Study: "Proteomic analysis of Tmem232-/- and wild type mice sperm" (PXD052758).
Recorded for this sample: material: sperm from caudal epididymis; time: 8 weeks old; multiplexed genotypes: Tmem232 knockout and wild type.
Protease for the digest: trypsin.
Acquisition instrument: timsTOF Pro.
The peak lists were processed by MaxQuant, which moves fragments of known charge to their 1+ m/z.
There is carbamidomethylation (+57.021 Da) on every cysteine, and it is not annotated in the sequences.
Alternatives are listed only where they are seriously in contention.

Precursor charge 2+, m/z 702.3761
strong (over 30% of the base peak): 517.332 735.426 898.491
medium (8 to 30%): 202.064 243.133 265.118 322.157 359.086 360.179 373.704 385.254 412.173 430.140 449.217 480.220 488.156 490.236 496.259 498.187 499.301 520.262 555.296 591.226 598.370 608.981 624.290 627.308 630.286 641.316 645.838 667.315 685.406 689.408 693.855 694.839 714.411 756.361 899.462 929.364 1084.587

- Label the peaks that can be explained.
  m/z 385.254: y3
m/z 499.301: y4
m/z 598.370: y5
m/z 735.426: y6
m/z 898.491: y7
m/z 645.838: y10(2+)
m/z 555.296: y9-H2O(2+)
m/z 693.855: parent-NH3(2+)

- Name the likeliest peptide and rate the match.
  LYTQYHVNPLR
Conf.: firm
Other candidates: n/a

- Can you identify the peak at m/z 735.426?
  At m/z 735.426 the ion is y6, which denotes the last 6 residues (HVNPLR), charge 1+.